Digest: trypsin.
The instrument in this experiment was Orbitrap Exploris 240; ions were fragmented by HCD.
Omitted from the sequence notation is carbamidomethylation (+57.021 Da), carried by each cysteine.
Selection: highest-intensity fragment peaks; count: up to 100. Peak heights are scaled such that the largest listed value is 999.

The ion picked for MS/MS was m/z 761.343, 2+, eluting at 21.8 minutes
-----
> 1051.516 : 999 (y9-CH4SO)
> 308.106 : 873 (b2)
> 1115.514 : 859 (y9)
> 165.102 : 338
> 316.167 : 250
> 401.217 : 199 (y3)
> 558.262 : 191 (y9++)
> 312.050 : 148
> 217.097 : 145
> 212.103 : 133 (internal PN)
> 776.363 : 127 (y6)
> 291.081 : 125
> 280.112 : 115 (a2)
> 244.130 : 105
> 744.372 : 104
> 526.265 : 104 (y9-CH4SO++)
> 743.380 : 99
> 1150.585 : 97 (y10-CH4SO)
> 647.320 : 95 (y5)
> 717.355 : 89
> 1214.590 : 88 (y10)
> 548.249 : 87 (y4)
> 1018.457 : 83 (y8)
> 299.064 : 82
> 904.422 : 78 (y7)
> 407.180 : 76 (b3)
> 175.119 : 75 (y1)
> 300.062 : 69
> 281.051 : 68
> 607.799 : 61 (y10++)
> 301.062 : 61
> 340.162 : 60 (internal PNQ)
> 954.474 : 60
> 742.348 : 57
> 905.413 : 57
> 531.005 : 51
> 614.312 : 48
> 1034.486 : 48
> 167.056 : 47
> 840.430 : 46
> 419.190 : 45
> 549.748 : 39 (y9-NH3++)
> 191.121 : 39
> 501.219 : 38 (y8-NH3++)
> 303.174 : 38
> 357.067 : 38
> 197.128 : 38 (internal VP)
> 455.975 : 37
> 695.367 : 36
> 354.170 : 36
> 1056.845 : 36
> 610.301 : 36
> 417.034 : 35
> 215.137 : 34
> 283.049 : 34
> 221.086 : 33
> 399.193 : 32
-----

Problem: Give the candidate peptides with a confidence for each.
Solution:
- FCVPNQEVM[+15.9949]PER (99%)

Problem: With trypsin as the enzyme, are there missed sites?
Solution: Zero missed sites.

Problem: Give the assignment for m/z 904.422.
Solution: m/z 904.422 is labelled y7, which refers to the last 7 residues (QEVMPER), charge 1+.

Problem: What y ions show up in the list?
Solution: y1, y3, y4, y5, y6, y7, y8, y9 and y10.

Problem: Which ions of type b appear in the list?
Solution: b2 and b3.